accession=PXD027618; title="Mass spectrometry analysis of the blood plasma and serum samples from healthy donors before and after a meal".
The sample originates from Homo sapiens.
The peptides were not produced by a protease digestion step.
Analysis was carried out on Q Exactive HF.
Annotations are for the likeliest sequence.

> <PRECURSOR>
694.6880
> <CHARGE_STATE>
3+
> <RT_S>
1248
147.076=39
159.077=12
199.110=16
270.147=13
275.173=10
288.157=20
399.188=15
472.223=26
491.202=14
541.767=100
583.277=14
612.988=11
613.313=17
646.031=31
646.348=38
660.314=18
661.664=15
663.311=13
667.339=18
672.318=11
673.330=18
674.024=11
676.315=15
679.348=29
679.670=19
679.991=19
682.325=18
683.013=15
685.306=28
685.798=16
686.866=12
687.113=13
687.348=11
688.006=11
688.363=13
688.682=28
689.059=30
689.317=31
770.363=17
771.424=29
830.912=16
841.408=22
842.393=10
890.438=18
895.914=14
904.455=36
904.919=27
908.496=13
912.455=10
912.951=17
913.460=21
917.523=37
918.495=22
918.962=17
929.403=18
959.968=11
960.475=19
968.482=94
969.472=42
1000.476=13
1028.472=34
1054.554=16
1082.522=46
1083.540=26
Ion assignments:
* 147.076 = y1
* 275.173 = y2
* 583.277 = b10 2+
* 646.348 = y5-H2O
* 688.682 = parent-H2O 3+
* 830.912 = b14 2+
* 895.914 = b15-NH3 2+
* 904.455 = b15 2+
* 917.523 = y7
* 929.403 = b8
* 959.968 = b16-NH3 2+
* 960.475 = b16-NH3 2+ isotope
* 968.482 = b16 2+
* 1000.476 = a9
* 1028.472 = b9
Sequences that fit: {"NRNEQESAVHPREIFKQ": "90%"}
Formula: C88H140N30O29; Theoretical neutral mass: 2081.0402 Da; Precursor mass error: +0.9 ppm; Share of listed intensity explained: 29%; From protein: Drebrin-like protein (DBNL, Q9UJU6); Organism: Homo sapiens